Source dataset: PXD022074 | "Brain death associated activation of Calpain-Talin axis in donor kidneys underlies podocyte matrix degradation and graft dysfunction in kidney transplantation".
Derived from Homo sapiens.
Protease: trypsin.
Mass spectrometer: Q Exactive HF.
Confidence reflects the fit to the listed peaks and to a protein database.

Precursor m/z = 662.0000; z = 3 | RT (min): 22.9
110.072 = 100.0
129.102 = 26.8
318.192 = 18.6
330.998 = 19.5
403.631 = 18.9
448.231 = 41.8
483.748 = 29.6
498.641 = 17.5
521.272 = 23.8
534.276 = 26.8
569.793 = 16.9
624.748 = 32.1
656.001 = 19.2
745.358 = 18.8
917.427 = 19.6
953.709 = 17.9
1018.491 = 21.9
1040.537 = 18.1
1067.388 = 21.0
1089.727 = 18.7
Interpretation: HAFRPTNAATATSHSTASR, very likely
Modified residues: none; Theoretical neutral mass: 1982.9671 Da; Cleavages seen: 6 of 18; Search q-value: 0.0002; From protein: Pleckstrin homology domain-containing family A member 1 (PLEKHA1, Q9HB21); Residues: 311-329; Species: Homo sapiens; Neutral mass: 1982.978 Da; Order not shown by the fragments: H1-A8, S13-H14, S15-R19
Peak labels: {"521.272": "y5", "745.358": "y7", "1018.491": "y10", "448.231": "b8++", "483.748": "b9++", "534.276": "b10++", "569.793": "b11++", "656.001": "precursor-H2O+++", "110.072": "imm H"}